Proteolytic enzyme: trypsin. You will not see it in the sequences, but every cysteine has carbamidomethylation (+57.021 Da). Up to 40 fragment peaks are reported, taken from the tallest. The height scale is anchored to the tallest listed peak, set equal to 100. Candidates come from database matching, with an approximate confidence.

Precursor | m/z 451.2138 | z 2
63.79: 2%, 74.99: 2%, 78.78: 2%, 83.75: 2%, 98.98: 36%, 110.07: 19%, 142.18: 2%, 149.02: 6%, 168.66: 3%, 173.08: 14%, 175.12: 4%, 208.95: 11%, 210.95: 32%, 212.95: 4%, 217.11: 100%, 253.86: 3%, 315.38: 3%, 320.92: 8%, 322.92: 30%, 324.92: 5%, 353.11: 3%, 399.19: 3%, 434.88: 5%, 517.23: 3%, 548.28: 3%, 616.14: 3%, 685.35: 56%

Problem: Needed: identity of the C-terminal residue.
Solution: R (arginine).

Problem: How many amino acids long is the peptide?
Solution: The peptide is 7 residues long.

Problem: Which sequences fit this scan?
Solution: SEHEIMR, probability 0.90

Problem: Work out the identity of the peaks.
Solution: 175.12 y1 +R, 548.28 y4 +EIM, 685.35 y5 +H, 110.07 Imm-H

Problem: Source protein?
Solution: NADP-specific glutamate dehydrogenase (gdhA, P55990, Helicobacter pylori), residues 135 to 141.

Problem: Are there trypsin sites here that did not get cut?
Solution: Zero missed sites.

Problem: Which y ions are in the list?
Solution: y1, y4 and y5.